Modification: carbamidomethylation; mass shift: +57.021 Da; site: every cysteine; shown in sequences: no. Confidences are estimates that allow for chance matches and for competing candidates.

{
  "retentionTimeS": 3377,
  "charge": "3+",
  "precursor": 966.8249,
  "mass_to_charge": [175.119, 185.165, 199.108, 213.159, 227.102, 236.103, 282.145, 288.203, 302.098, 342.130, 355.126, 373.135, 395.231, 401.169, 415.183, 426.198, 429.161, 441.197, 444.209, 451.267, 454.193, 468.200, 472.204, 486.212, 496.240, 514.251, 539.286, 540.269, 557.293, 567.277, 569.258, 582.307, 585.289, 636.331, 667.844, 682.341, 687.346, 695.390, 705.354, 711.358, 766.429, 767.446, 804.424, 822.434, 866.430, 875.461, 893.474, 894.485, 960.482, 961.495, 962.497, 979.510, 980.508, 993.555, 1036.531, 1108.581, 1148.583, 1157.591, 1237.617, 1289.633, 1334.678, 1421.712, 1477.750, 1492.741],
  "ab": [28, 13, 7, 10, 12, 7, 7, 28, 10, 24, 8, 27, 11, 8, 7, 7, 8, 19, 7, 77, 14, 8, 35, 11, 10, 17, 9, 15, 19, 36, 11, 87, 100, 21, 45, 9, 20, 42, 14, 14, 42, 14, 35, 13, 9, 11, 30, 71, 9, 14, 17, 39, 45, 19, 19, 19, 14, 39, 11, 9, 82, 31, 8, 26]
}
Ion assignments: 175.119 (y1), 185.165 (a2), 199.108 (internal-PE-CO), 213.159 (b2), 227.102 (internal-PE), 282.145 (internal-PPS), 288.203 (y2), 302.098 (internal-N[Deamidated]GE), 342.130 (internal-PED), 373.135 (internal-N[Deamidated]GEA), 395.231 (internal-PPSL), 415.183 (internal-LN[Deamidated]GE), 429.161 (internal-SPED), 441.197 (internal-PEDV), 451.267 (y3), 472.204 (internal-EDVQ), 496.240 (b5-H2O), 514.251 (b5), 539.286 (internal-PSLGPS), 557.293 (a6), 567.277 (b6-H2O), 569.258 (internal-PEDVQ), 582.307 (y4), 585.289 (b6), 667.844 (y11++), 682.341 (b7), 695.390 (y5), 711.358 (y12++), 766.429 (y6), 866.430 (b9), 894.485 (y7), 960.482 (y18++), 961.495 (b10-H2O), 962.497 (b10-H2O 13C), 979.510 (b10), 980.508 (b10 13C), 993.555 (y8), 1036.531 (b11), 1108.581 (y9), 1148.583 (y22-H2O++), 1157.591 (y22++), 1237.617 (y10), 1289.633 (b14-H2O), 1334.678 (y11), 1421.712 (y12), 1477.750 (b16), 1492.741 (y13)
First choice: VLN[Deamidated]GEAPPSLGPSSVASPEDVQALMYLR 0.99
Molecular formula: C127H204N32O43S | Precursor error: +1.7 ppm | Matched intensity: 84% | Protein: Polyamine deacetylase HDAC10 (HDAC10, Q969S8) | Neutral mass: 2897.453 Da

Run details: The specimen is from Homo sapiens. enzyme=trypsin. Fragmentation by HCD.